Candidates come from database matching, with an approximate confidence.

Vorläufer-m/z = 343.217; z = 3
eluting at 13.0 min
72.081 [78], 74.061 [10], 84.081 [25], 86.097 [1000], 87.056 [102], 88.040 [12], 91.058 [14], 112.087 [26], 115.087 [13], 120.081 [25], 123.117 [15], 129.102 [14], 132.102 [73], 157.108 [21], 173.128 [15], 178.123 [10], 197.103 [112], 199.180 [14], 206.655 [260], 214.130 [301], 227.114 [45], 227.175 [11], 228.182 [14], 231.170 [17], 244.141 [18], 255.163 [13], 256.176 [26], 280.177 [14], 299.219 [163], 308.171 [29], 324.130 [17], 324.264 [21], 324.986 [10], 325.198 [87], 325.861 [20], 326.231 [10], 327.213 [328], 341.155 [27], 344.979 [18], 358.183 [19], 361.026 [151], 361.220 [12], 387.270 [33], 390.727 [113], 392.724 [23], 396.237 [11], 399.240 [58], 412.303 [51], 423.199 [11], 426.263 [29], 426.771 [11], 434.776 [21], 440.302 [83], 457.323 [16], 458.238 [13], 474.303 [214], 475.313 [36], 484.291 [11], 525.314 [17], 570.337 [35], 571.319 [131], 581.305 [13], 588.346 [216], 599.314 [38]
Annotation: 132.102 y1, 231.170 y2, 387.270 y3, 474.303 y4, 588.346 y5, 214.130 b2, 327.213 b3, 440.302 b4, 399.240 b7(2+), 570.337 y5-H2O, 571.319 y5-NH3, 197.103 b2-NH3, 390.727 b7-NH3(2+), 299.219 a3, 412.303 a4, 199.180 II-CO internal, 227.175 II internal, 228.182 RV-CO internal, 244.141 SR internal, 256.176 RV internal, 358.183 NSR internal, 72.081 V immonium, 86.097 L/I immonium, 87.056 N immonium, 112.087 R-NH3 immonium
Candidate peptides:
1) GRIINSRVL 99%
PTMs: none; Backbone bonds with an ion: 7 of 8; Neutral mass: 1026.629 Da

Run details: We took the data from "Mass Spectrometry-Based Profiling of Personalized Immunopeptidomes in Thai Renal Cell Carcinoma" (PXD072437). The sample analysed here came from Homo sapiens. Recorded for this sample: material: kidney tumour tissue; clinical group: renal cell carcinoma; extract: HLA class I immunopeptides (W6/32 immunoprecipitation); fraction: 2. Which protease was used? None; the peptides were measured undigested. The instrument was Q Exactive HF.